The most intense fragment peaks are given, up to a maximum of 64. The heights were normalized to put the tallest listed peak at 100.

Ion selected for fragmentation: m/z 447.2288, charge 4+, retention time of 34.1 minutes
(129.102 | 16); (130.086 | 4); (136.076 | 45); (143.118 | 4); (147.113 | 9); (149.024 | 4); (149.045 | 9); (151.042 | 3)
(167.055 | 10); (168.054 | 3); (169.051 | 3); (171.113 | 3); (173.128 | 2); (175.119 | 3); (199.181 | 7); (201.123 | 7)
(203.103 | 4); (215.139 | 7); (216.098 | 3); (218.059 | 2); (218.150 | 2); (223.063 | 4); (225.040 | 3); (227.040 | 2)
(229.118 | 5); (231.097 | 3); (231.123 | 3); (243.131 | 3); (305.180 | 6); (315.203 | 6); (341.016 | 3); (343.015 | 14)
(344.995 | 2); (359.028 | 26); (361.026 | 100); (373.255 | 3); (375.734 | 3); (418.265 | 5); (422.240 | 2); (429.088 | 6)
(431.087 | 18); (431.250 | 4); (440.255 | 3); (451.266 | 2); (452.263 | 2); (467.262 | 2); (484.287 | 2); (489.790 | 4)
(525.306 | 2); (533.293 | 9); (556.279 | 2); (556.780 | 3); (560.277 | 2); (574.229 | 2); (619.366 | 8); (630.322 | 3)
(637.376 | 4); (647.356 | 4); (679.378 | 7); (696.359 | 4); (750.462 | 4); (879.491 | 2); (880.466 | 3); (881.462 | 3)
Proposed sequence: LENCNYAVELGKHPAK (near certain, 99%)
Elemental formula: C78H124N22O24S
Mass error: -1.0 ppm
Matched intensity: 29%
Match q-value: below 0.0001
Source protein: Plastin-3 (PLS3, P13797)
Position in protein: 460-475
Observed mass: 1784.886 Da
Order not shown by the fragments: L1-E2, N3-N5, G11-K12
Fragment matches: y(1)-H2O 129.10, y(1)-NH3 130.09, immonium Y 136.08, y(1) 147.11, y(2)-NH3 201.12, a(2) 215.14, y(2) 218.15, b(2) 243.13, y(3) 315.20, y(7) 2+ 375.73, y(8)-H2O 2+ 431.25, y(8) 2+ 440.26, y(4) 452.26, y(9) 2+ 489.79, y(10) 2+ 525.31, b(5) 574.23, y(6) 637.38, y(7) 750.46

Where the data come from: The sample is from Homo sapiens. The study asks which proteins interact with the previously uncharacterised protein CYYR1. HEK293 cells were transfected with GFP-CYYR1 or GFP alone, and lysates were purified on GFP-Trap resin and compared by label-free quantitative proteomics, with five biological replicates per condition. Experimental condition: strain: HEK293; material: cell lysate; extract: GFP-Trap affinity pull-down. Digestion enzyme: trypsin. Peptides were fragmented with HCD and the spectra were recorded on Q Exactive HF-X.